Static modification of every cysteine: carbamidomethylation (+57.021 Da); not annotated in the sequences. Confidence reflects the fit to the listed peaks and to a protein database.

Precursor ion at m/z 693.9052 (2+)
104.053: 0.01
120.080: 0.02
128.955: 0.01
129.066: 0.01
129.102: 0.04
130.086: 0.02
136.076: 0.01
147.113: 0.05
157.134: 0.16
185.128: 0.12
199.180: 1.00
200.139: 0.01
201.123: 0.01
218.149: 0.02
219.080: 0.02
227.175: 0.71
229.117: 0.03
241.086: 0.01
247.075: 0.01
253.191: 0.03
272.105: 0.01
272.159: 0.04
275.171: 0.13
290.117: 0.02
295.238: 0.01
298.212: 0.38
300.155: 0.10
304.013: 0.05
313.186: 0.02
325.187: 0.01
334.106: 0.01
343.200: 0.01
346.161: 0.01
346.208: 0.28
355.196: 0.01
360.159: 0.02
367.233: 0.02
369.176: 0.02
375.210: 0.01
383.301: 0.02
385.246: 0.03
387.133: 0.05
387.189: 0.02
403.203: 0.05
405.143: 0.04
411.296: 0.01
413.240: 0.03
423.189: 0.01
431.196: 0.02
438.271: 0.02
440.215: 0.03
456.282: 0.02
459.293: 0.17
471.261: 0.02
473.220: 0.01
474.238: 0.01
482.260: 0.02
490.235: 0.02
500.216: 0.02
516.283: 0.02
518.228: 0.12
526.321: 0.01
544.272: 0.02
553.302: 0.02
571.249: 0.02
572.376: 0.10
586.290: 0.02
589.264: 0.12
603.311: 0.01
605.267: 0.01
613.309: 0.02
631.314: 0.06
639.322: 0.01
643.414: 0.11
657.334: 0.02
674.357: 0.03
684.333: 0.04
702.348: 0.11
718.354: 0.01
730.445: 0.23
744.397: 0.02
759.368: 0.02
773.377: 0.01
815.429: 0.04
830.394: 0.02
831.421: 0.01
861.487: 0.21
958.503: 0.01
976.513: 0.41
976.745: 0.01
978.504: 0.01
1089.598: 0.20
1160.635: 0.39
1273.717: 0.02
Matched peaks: 104.053 is imm. M, 129.066 is AG internal, 129.102 is y1-H2O, 130.086 is y1-NH3, 147.113 is y1, 157.134 is IA-CO internal, 185.128 is IA internal, 199.180 is a2, 200.139 is y2-H2O, 201.123 is y2-NH3, 218.149 is y2, 219.080 is MS internal, 227.175 is b2, 229.117 is LD internal, 247.075 is DM internal, 272.105 is MSA-H2O internal, 272.159 is SAL internal, 275.171 is y3, 290.117 is MSA internal, 298.212 is b3, 300.155 is ALD internal, 313.186 is IAGA internal, 334.106 is DMS internal, 346.208 is y4, 360.159 is LDM internal, 383.301 is a4, 385.246 is SALI internal, 403.203 is MSAL internal, 405.143 is DMSA internal, 411.296 is b4, 413.240 is IALD internal, 431.196 is ALDM internal, 459.293 is y5, 526.321 is b5, 572.376 is y6, 643.414 is y7, 730.445 is y8, 744.397 is b7, 815.429 is b8, 861.487 is y9, 958.503 is y10-H2O, 976.513 is y10, 1089.598 is y11, 1160.635 is y12, 1273.717 is y13
Putative IDs:
1. LIALDMSALIAGAK: firm
PTMs: none
Formula: C62H111N15O18S
Theoretical neutral mass: 1385.7952 Da
Mass error: +0.4 ppm
Explained intensity: 81%
Bond coverage: 13 of 13
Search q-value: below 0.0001
Protein: Chaperone protein ClpB (clpA, A0AAI8MLV8)
Precursor neutral mass: 1385.796 Da
Order not shown by the fragments: none

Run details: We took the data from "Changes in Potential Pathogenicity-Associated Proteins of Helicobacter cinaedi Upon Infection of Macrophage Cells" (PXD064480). The sample comes from Helicobacter cinaedi CCUG 18818 = ATCC BAA-847. Sample details: strain: ATCC BAA-847. Digestion: trypsin. MS/MS acquired on Q Exactive HF.